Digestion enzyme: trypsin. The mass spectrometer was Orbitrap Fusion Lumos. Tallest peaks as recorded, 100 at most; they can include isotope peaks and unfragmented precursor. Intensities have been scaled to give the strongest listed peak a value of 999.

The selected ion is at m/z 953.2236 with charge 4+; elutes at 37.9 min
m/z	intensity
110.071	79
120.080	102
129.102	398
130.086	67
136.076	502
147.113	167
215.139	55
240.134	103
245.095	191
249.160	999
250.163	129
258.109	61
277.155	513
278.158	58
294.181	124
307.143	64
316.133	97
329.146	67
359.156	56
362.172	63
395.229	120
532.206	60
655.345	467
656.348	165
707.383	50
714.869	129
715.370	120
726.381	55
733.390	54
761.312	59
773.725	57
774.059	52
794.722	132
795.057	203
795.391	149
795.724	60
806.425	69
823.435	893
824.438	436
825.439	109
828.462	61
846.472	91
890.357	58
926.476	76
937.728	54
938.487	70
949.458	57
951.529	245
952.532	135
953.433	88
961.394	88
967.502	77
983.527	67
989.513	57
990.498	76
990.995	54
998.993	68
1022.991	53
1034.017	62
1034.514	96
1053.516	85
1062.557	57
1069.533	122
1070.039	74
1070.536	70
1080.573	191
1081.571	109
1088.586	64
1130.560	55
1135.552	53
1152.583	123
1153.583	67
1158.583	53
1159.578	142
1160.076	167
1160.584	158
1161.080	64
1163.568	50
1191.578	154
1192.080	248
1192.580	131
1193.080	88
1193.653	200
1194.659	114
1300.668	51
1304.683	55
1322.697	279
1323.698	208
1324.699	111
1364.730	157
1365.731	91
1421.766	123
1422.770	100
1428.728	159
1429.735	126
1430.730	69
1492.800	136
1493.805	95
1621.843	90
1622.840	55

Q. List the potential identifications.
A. YIVDNKIHM[Oxidation]LGQPM[Oxidation]ASETQEAVELEKPAPYTFK
Certainty: almost certain, 99%
Close rivals: none close

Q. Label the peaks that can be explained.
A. 110.07 imm(H), 120.08 imm(F), 129.10 y1-H2O, 130.09 y1-NH3, 136.08 imm(Y), 147.11 y1, 245.10 int. PM[Oxidation], 249.16 a2, 250.16 a2 isotope, 258.11 int. QE, 277.16 b2, 278.16 b2 isotope, 294.18 y2, 316.13 int. PM[Oxidation]A, 329.15 int. VDN, 359.16 int. ETQ, 362.17 int. PYT, 395.23 y3, 532.21 int. PM[Oxidation]ASE, 655.35 y5, 656.35 y5 isotope, 714.87 b12++, 715.37 b12++ isotope, 726.38 y6, 733.39 b6, 794.72 y21+++, 795.06 y21+++ isotope, 795.39 y21+++ 2nd isotope, 795.72 y21+++ 3rd isotope, 823.44 y7, 824.44 y7 isotope, 825.44 y7 2nd isotope, 828.46 b7-H2O, 846.47 b7, 951.53 y8, 952.53 y8 isotope, 983.53 b8, 990.50 y17++, 991.00 y17++ isotope, 1034.02 y18++, 1034.51 y18++ isotope, 1062.56 y9-H2O, 1069.53 y19++, 1070.04 y19++ isotope, 1070.54 y19++ 2nd isotope, 1080.57 y9, 1081.57 y9 isotope, 1130.56 b9, 1159.58 y21-CH4SO++, 1160.08 y21-CH4SO++ isotope, 1160.58 y21-CH4SO++ 2nd isotope, 1161.08 y21-CH4SO++ 3rd isotope, 1191.58 y21++, 1192.08 y21++ isotope, 1192.58 y21++ 2nd isotope, 1193.08 y21++ 3rd isotope, 1193.65 y10, 1194.66 y10 isotope, 1300.67 b11, 1304.68 y11-H2O, 1322.70 y11, 1323.70 y11 isotope, 1324.70 y11 2nd isotope, 1364.73 b12-CH4SO, 1365.73 b12-CH4SO isotope, 1421.77 y12, 1422.77 y12 isotope, 1428.73 b12, 1429.74 b12 isotope, 1430.73 b12 2nd isotope, 1492.80 y13, 1493.81 y13 isotope, 1621.84 y14, 1622.84 y14 isotope